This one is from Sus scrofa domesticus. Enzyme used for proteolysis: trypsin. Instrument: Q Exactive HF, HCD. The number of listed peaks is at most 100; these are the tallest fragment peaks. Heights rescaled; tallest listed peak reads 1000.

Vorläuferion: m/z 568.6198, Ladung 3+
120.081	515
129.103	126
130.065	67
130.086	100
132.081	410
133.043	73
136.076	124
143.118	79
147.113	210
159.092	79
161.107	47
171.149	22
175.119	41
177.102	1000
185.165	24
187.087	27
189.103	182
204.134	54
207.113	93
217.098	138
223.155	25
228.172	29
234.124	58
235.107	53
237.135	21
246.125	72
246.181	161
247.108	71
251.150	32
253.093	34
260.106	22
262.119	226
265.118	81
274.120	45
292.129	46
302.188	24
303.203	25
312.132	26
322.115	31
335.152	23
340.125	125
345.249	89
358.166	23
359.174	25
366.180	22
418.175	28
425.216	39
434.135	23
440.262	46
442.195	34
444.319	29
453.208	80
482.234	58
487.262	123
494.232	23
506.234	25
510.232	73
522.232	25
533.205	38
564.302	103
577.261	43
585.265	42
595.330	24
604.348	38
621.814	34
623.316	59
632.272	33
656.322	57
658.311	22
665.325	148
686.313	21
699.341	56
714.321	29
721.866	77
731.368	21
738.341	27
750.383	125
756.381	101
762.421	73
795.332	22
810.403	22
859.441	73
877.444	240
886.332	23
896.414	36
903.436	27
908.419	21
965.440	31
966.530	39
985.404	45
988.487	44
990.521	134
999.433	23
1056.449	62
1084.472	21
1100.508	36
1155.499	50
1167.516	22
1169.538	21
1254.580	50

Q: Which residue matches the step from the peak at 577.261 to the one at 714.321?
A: The two peaks differ by 137.060; this matches histidine (H), residue mass 137.059.

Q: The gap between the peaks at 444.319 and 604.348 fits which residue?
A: The residue matching the gap of 160.029 is cysteine (C) with carbamidomethylation, residue mass 160.031.

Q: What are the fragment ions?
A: a1 at 177.102; immonium F at 120.081; y8 at 877.444; b2 at 262.119; y1 at 147.113; y2 at 246.181; y12++ at 665.325; y9 at 990.521; y1-H2O at 129.103; int SDH at 340.125; y14++ at 750.383; y10++ at 564.302; y1-NH3 at 130.086; y3 at 345.249; int ISDH at 453.208; y13++ at 721.866; y8-H2O at 859.441; y7 at 762.421; immonium C(cam) at 133.043; a2 at 234.124; y12-H2O++ at 656.322; b5 at 577.261; y5 at 604.348; b10 at 1100.508; int DH at 253.093; y11++ at 621.814; int HI at 251.150; int SDH-H2O at 322.115; y4 at 444.319; y2-H2O at 228.172; b6 at 714.321; int SAC(cam)V at 418.175; int HI-CO at 223.155; b9-H2O++ at 506.234; int C(cam)VV at 359.174; int DSAC(cam) at 434.135; int C(cam)V at 260.106; int DHI at 366.180

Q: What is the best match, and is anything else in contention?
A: (cam)-FGISDHIDSAC(cam)VVVK
Probability: 85%